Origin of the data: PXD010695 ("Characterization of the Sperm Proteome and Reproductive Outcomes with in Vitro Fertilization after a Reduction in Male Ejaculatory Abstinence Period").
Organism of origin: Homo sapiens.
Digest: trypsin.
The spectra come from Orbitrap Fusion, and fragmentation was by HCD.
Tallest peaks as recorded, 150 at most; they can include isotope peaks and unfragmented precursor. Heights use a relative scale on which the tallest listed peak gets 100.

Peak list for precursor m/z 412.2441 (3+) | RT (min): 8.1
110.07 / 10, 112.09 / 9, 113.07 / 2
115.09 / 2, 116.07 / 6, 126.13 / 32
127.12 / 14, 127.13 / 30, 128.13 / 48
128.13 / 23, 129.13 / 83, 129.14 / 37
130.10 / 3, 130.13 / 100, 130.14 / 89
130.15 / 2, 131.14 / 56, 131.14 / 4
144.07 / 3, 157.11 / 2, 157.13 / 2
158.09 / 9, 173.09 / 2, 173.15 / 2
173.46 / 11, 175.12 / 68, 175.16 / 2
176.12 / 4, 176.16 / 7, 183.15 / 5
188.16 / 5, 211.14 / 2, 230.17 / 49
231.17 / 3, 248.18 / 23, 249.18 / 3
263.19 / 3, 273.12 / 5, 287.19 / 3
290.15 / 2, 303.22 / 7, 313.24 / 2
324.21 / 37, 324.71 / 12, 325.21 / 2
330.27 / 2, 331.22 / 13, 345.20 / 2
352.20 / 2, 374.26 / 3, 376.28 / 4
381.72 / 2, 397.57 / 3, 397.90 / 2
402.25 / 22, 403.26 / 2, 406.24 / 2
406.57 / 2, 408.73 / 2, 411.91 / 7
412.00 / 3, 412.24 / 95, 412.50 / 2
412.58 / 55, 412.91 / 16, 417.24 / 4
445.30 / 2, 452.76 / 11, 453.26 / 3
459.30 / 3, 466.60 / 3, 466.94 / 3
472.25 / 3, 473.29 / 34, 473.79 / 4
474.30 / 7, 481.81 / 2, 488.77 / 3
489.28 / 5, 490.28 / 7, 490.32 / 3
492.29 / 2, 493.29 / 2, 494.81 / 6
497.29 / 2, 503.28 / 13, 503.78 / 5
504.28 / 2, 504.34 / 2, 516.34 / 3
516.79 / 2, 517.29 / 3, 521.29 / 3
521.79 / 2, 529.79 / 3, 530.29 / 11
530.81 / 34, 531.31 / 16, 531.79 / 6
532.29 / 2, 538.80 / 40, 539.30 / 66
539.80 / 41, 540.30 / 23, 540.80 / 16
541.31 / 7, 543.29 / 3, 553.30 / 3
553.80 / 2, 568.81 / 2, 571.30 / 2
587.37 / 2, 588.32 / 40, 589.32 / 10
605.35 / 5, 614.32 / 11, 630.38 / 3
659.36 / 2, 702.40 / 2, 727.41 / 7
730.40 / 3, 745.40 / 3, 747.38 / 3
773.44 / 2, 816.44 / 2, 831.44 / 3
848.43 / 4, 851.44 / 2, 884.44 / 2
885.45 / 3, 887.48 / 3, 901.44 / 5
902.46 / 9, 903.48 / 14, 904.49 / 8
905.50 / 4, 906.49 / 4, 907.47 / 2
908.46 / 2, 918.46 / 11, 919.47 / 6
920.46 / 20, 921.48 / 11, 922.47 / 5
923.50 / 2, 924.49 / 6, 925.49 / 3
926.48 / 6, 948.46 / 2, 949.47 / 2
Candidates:
#1 (tmt)-TAADK(tmt)DR 99%
Modifications: a TMT 6/10/11-plex tag on the N-terminus and a TMT 6/10/11-plex tag on K5
Error: +1.8 ppm
Share of listed intensity explained: 65%
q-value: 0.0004
Stretches of unproven order: none
Peak identities:
175.12 → y1
290.15 → y2
324.21 → y3^2
381.72 → y4^2
417.24 → y5^2
452.76 → y6^2
331.22 → b1
402.25 → b2
473.29 → b3
588.32 → b4
530.81 → b6^2
157.11 → y1-18
158.09 → y1-17
273.12 → y2-17
630.38 → y3-17
745.40 → y4-17
816.44 → y5-17
408.73 → y5-17^2
887.48 → y6-17
303.22 → a1
374.26 → a2
445.30 → a3
406.24 → parent-18^3
412.24 → parent^3
659.36 → ADK(tmt)D internal
112.09 → imm(R-17)
230.17 → intact tag
126.13 → reporter ion
127.12 → reporter ion
127.13 → reporter ion
128.13 → reporter ion
128.13 → reporter ion
129.13 → reporter ion
129.14 → reporter ion
130.13 → reporter ion
130.14 → reporter ion
130.15 → reporter ion
131.14 → reporter ion
131.14 → reporter ion
176.12 → y1 M+1
231.17 → intact tag M+1
324.71 → y3^2 M+1
325.21 → y3^2 M+2
403.26 → b2 M+1
406.57 → parent-18^3 M+1
412.58 → parent^3 M+1
412.91 → parent^3 M+2
453.26 → y6^2 M+1
474.30 → b3 M+1
531.31 → b6^2 M+1
589.32 → b4 M+1